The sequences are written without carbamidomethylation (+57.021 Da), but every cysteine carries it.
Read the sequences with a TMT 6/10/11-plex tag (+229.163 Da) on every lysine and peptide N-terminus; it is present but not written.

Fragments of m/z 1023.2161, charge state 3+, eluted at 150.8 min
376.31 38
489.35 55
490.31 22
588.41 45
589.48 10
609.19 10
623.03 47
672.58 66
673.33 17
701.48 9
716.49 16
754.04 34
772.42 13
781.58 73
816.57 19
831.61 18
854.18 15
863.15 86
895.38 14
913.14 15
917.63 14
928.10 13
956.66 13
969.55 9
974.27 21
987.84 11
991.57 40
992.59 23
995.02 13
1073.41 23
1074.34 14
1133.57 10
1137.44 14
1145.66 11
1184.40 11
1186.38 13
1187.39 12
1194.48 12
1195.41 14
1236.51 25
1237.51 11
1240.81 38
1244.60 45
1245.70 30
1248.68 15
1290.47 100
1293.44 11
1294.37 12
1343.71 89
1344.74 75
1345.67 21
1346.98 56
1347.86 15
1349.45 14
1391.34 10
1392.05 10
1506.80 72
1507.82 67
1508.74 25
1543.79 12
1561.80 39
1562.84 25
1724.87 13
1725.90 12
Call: IFLIDCPGVVYPSEDSETDIVLK - very high, 99%
PTMs: only the fixed ones | Molecular formula: C134[13C]8H225N27[15N]2O43S | Explained intensity: 76% | Cleavages seen: 15 of 22 | Protein match: Nucleolar GTP-binding protein 2 (GNL2, Q13823) | Residues: 357-379 | Taxon: Homo sapiens | Neutral mass: 3066.626 Da
What each peak is: 376.31 y1, 489.35 y2, 588.41 y3, 701.48 y4, 816.57 y5, 917.63 y6, 1133.57 y8, 1248.68 y9, 1561.80 y12, 781.58 y12++, 1724.87 y13, 863.15 y13++, 716.49 b4, 831.61 b5, 991.57 b6, 1145.66 b8, 1244.60 b9, 623.03 b9++, 1343.71 b10, 672.58 b10++, 1506.80 b11, 754.04 b11++, 1184.40 b19++, 1240.81 b20++, 1290.47 b21++, 1346.98 b22++, 1543.79 y12-H2O, 772.42 y12-H2O++, 589.48 y3 isotope, 992.59 b6 isotope, 1245.70 b9 isotope, 1344.74 b10 isotope, 1507.82 b11 isotope, 1562.84 y12 isotope, 1725.90 y13 isotope

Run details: Organism(s): Homo sapiens. Digestion protease: trypsin. Acquisition details: instrument Orbitrap Fusion Lumos, fragmentation CID. Fragment tolerance: 0.5 m/z.